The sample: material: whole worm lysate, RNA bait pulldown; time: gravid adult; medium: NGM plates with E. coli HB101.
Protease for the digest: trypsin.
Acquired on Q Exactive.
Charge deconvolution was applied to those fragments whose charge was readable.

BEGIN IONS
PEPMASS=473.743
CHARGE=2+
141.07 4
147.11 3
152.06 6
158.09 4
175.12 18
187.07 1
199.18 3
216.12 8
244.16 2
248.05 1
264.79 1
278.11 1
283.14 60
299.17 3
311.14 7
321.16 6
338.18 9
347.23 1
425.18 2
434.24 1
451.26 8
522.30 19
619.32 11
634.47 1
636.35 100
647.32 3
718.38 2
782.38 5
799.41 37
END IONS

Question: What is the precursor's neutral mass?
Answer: In daltons, 945.471, from (m/z − 1.00728) × 2.

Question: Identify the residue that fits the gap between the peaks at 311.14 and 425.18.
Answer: Measured gap 114.04 versus residue mass 114.04: a match to asparagine (N).

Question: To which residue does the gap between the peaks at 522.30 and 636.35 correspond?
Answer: Spacing 114.05 -> asparagine (N), residue mass 114.04.

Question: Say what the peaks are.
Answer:
y1 +R: 175.12
y2 +Y: 338.18
y3 +L: 451.26
y4 +A: 522.30
y5 +N: 636.35
y6 +Y: 799.41
b2 +FY: 311.14
b3 +N: 425.18
y1-NH3: 158.09
y2-NH3: 321.16
y3-NH3: 434.24
y5-NH3: 619.32
y6-NH3: 782.38
a2: 283.14
internal-YN: 278.11
internal-NAL: 299.17

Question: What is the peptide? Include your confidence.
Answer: FYNALYR
How sure: firm, 99%
Other contenders: nothing close

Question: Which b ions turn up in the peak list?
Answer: b2 and b3.